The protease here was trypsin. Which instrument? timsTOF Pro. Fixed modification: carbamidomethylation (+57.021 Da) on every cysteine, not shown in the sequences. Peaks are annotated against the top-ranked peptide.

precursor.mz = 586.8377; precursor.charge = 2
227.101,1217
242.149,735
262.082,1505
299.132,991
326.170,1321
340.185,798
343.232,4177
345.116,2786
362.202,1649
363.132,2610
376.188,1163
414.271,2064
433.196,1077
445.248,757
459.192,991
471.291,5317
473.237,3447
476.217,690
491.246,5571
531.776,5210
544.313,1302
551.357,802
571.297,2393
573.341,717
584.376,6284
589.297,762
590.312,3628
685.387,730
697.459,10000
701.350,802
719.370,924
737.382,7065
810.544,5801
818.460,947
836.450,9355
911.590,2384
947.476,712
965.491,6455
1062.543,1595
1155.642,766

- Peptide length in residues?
  11 amino acid residues.

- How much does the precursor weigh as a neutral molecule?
  The calculation (m/z − 1.00728) × 2 returns 1171.661 Da.

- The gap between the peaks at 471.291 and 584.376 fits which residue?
  Observed difference: 113.085. Matching residue: leucine or isoleucine (L/I). Residue mass: 113.084.

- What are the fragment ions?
  343.23	y3 +PVK
414.27	y4 +A
471.29	y5 +G
584.38	y6 +L
697.46	y7 +L
810.54	y8 +I
911.59	y9 +T
262.08	b2 +M[+15.9949]N
363.13	b3 +T
476.22	b4 +I
589.30	b5 +L
299.13	b3-CH4SO
459.19	b4-NH3
242.15	internal LGA

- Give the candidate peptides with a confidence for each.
  M[+15.9949]NTILLGAPVK (near certain)

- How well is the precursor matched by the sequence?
  With a calculated m/z of 586.8390, the error comes to -2.2 ppm.

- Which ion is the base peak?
  The peak at m/z 697.459 comes from y7, that is, the last 7 residues (LLGAPVK), charge 1+.

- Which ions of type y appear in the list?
  y3, y4, y5, y6, y7, y8 and y9.

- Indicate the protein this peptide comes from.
  Protein LEG1 homolog (LOC106607754, A0A1S3S853, Salmo salar), residues 304 to 314; it is shared, with other genes numbering 1.